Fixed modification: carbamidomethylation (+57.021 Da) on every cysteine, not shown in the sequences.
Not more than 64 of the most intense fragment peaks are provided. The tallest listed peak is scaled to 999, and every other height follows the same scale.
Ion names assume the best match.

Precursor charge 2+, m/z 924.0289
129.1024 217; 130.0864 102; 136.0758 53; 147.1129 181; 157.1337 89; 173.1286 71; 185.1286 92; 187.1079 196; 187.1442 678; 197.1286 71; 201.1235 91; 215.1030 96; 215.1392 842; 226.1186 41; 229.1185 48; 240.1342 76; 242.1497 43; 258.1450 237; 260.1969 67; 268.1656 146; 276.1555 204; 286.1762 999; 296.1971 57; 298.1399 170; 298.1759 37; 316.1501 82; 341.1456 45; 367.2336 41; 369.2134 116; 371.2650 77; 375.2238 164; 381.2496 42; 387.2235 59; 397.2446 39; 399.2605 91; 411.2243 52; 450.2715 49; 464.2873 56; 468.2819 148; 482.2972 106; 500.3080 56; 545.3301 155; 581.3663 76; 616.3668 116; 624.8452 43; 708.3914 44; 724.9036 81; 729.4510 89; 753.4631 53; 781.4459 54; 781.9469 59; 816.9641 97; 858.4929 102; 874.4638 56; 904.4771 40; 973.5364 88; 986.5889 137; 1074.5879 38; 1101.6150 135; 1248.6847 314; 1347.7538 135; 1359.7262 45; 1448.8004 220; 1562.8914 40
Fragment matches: 147.11 = y1 +K, 276.16 = y2 +E, 375.22 = y3 +V, 545.33 = y5 +GL, 616.37 = y6 +A, 729.45 = y7 +L, 858.49 = y8 +E, 986.59 = y9 +K, 1101.62 = y10 +D, 1248.68 = y11 +F, 624.85 = y11^2+, 1347.75 = y12 +V, 1448.80 = y13 +T, 724.90 = y13^2+, 781.45 = y14^2+ +I, 816.96 = y15^2+ +A, 215.14 = b2 +TL, 286.18 = b3 +A, 399.26 = b4 +I, 500.31 = b5 +T, 129.10 = y1-H2O, 130.09 = y1-NH3, 258.15 = y2-H2O, 197.13 = b2-H2O, 268.17 = b3-H2O, 381.25 = b4-H2O, 482.30 = b5-H2O, 581.37 = b6-H2O, 187.14 = a2, 371.27 = a4, 157.13 = internal-LA-CO, 173.13 = internal-TV-CO, 185.13 = internal-LA, 201.12 = internal-TV, 229.12 = internal-VE, 242.15 = internal-LAG, 781.95 = y14^2+ isotope
ID: TLAITVFDKELAGLVEK (0.99)
Chemical formula: C85H143N19O26; Precursor error: -1.0 ppm; Backbone bonds with an ion: 14 of 16; Protein match: Ribosome-recycling factor (frr, B6EK54); Location: 64-80; Species: Aliivibrio salmonicida; Order taken from the database: T1-L2, G13-L14

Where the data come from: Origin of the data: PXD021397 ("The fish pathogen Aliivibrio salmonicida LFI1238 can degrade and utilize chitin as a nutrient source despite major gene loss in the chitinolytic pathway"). Origin (species): Aliivibrio salmonicida LFI1238. The enzyme used for digestion was trypsin. Acquisition details: instrument Q Exactive, fragmentation HCD.